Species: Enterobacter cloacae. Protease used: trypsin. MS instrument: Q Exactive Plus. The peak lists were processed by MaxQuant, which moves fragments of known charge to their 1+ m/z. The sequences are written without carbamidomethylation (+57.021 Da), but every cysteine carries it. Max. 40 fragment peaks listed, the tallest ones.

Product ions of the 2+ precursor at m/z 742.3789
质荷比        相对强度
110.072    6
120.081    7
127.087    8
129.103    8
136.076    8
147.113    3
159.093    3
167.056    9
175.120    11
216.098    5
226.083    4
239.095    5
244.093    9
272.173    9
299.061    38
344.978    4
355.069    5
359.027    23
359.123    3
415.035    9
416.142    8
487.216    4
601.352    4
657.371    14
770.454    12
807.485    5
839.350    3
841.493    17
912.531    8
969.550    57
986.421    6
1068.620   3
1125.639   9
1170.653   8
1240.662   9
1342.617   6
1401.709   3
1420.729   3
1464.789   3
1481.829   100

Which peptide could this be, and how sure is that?
NEDGVGAALASAGVPR (0.99)

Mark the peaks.
| m/z | ion |
|---|---|
| 969.550 | y11 |
| 841.493 | y9 |
| 657.371 | y7 |
| 770.454 | y8 |
| 175.120 | y1 |
| 244.093 | b2 |
| 1125.639 | y13 |
| 1240.662 | y14 |
| 272.173 | y2 |
| 912.531 | y10 |
| 416.142 | b4 |
| 216.098 | a2 |
| 226.083 | b2-H2O |
| 1068.620 | y12 |
| 359.123 | b3 |